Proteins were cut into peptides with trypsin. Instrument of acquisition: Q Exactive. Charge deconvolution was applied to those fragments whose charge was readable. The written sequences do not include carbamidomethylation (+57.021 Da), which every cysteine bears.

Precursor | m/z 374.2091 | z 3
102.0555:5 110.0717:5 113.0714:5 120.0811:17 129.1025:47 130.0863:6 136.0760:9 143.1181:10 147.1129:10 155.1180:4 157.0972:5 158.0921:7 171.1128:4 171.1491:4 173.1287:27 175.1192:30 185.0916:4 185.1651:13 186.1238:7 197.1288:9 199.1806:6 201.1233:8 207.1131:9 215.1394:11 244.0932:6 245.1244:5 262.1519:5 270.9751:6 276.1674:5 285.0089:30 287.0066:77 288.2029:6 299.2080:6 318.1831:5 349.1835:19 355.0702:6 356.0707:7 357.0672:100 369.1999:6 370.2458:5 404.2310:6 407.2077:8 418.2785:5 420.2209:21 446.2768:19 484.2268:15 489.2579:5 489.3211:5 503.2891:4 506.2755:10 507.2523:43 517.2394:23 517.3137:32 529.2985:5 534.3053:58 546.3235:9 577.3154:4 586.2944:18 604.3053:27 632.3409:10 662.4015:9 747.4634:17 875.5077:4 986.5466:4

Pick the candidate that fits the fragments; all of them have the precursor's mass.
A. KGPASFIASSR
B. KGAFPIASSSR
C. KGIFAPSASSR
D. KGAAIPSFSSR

Result: C, KGIFAPSASSR.

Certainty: secure
Annotation: [(120.0811, "imm(F)"), (158.0921, "y1-NH3"), (175.1192, "y1"), (186.1238, "b2"), (245.1244, "y2-NH3"), (262.1519, "y2"), (299.2080, "b3"), (318.1831, "GIF internal"), (349.1835, "y3"), (418.2785, "a4"), (420.2209, "y4"), (446.2768, "b4"), (489.3211, "a5"), (507.2523, "y5"), (517.3137, "b5"), (586.2944, "y6-H2O"), (604.3053, "y6")]